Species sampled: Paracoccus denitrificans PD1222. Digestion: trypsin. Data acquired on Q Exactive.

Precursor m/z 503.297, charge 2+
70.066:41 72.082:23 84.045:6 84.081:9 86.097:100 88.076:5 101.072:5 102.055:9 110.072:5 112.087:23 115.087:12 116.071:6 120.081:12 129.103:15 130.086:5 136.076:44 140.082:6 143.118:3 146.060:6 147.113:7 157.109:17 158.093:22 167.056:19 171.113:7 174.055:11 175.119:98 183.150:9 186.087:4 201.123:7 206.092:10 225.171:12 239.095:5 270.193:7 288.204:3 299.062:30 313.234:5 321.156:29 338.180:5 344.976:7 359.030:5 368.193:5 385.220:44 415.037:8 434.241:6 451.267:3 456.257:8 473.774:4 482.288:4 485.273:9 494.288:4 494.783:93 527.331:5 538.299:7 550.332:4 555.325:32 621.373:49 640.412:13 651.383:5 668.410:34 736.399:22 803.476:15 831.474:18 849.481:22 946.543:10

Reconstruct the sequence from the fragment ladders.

The precursor ion (m/z 503.297, charge 2+) has a neutral mass of 1004.579 Da.

y series read C-terminus first; origin at water plus a proton (19.018):
y1 175.119: +156.101 = R
y2 338.180: +163.061 = Y
y3 451.267: +113.087 = L/I
y4 550.332: +99.065 = V
y5 621.373: +71.041 = A
y6 736.399: +115.026 = D
y7 849.481: +113.082 = L/I
MH+ - last y ion: 156.11 = R

Start at 1.007 (a proton) and follow the b series from the N-terminus:
b2 270.193: +269.186 = a gap that fits L/I + R (order open)
b3 385.220: +115.027 = D
b4 456.257: +71.037 = A
b5 555.325: +99.068 = V
b6 668.410: +113.085 = L/I
b7 831.474: +163.064 = Y
Subtracting water and the last b ion from MH+: 156.10 = R

The matching sequence is RLDAVIYR, which has a calculated mass of 1004.577 Da. Telling L from I takes more than these masses.

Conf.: firm, 99%
Annotation: 72.082 = immonium V | 86.097 = immonium L/I | 112.087 = immonium R-NH3 | 136.076 = immonium Y | 143.118 = int AV-CO | 157.109 = y1-H2O | 158.093 = y1-NH3 | 171.113 = int AV | 175.119 = y1 | 270.193 = b2 | 321.156 = y2-NH3 | 338.180 = y2 | 368.193 = b3-NH3 | 385.220 = b3 | 434.241 = y3-NH3 | 451.267 = y3 | 456.257 = b4 | 494.288 = prec-H2O²⁺ | 494.783 = prec-NH3²⁺ | 527.331 = a5 | 538.299 = b5-NH3 | 550.332 = y4 | 555.325 = b5 | 621.373 = y5 | 640.412 = a6 | 651.383 = b6-NH3 | 668.410 = b6 | 736.399 = y6 | 803.476 = a7 | 831.474 = b7 | 849.481 = y7